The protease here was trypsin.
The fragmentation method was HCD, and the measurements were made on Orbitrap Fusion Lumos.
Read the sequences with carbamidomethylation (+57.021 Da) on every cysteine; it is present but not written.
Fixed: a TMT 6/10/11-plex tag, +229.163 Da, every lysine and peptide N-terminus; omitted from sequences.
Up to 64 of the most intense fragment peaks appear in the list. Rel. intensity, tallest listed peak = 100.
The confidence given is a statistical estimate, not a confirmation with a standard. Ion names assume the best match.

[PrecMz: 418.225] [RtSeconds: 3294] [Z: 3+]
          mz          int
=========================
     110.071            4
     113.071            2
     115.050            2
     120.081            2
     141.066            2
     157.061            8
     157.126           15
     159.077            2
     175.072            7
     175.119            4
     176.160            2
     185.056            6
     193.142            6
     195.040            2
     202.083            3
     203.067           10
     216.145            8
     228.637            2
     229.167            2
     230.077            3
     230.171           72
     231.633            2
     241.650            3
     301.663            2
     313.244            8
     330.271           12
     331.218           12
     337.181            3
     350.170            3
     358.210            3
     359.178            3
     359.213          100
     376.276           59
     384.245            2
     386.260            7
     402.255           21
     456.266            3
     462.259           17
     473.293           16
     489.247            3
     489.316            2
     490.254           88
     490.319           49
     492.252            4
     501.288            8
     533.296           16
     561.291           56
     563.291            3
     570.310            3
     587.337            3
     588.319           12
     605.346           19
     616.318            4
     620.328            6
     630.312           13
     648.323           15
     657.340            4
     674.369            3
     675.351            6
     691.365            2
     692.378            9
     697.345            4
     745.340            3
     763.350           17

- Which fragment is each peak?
  y1 +K = 376.276, y2 +N = 490.319, y3 +D = 605.346, y4 +S = 692.378, b1 +E = 359.213, b2 +M = 490.254, b3 +A = 561.291, b4 +S = 648.323, b5 +D = 763.350, y2-NH3 = 473.293, y3-H2O = 587.337, y3-NH3 = 588.319, y4-H2O = 674.369, y4-NH3 = 675.351, b4-H2O = 630.312, b5-H2O = 745.340, a1 = 331.218, a2 = 462.259, a3 = 533.296, a4 = 620.328, internal-AS-H2O = 141.066, internal-AS = 159.077, internal-SD-CO = 175.072, internal-SD-H2O = 185.056, internal-DN-CO = 202.083, internal-SD = 203.067, internal-DN = 230.077, whole tag = 230.171

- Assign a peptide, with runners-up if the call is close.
  EMASDNK (99%)

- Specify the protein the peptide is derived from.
  Chaperone protein dnaK2 (dnaK2, P50021), residues 440 to 446 (not unique: other genes encoding it, 2).

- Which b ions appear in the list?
  b1, b2, b3, b4 and b5.

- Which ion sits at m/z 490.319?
  At m/z 490.319 the ion is y2, which denotes the last 2 residues (NK), charge 1+.